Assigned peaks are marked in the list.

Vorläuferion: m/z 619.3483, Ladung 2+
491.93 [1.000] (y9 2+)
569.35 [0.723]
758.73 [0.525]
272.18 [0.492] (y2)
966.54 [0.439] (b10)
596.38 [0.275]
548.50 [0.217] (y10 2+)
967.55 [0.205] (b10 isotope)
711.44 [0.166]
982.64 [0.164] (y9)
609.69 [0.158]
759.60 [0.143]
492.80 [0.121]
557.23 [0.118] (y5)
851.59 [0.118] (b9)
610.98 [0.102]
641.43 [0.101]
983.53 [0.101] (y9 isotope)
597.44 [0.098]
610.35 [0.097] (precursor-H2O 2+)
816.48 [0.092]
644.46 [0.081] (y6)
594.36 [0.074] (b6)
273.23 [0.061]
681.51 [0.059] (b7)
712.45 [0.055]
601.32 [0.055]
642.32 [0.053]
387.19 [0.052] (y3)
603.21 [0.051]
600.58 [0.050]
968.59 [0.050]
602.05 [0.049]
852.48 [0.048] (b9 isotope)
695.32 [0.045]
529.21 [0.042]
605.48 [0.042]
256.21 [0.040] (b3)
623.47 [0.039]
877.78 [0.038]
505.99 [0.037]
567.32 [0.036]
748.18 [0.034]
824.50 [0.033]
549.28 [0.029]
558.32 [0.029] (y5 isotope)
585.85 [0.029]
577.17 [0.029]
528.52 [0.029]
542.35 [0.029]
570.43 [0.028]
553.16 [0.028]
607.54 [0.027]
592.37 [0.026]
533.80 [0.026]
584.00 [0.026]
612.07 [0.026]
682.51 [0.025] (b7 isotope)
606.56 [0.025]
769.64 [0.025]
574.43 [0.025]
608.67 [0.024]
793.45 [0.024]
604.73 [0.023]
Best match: AALPQLSGLDPR
Confidence in the match: near certain, 99%
Modifications: none | Theoretical neutral mass: 1236.6826 Da | Mass error: -0.5 ppm | Share of listed intensity explained: 47% | Bonds covered: 6 of 11 | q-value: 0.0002 | Protein match: Transcription factor AP-2-beta (TFAP2B, Q92481) | Stretches of unproven order: P4-L6, G8-L9, P11-R12

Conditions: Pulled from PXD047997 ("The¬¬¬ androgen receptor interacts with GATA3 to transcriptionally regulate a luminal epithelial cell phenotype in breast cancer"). Sample: Homo sapiens. The sample: material: breast cancer cell line chromatin; extract: chromatin immunoprecipitation (RIME). Cleavage enzyme: trypsin. The measurements used LTQ Orbitrap Velos as the mass spectrometer and CID for fragmentation. Fragment masses are of low resolution, good to about 0.5 m/z.